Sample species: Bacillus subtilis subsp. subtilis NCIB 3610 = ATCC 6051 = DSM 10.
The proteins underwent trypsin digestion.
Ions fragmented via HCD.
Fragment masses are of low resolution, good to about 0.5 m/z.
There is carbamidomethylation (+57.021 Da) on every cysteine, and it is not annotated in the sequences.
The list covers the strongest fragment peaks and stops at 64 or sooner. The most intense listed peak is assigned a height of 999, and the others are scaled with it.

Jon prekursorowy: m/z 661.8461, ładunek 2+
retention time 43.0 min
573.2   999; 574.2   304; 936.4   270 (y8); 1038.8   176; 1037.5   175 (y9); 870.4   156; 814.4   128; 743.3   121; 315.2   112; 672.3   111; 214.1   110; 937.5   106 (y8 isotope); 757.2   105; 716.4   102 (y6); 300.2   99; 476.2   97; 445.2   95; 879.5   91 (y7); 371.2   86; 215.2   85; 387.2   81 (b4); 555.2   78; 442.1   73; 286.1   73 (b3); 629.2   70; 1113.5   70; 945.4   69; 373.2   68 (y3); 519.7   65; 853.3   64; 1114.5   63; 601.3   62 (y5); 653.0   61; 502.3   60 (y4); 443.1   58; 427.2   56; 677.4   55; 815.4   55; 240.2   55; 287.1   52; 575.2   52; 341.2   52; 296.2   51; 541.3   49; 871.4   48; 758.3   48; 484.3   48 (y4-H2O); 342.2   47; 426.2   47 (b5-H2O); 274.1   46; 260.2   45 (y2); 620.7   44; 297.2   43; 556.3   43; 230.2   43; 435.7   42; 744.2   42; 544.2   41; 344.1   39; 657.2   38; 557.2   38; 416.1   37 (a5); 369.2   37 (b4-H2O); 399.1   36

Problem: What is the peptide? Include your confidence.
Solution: GDLTGYDVELIK
Assignment confidence: 99%
Competing matches: none close

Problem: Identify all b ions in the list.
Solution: b3 and b4.

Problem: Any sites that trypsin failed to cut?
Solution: No site was missed.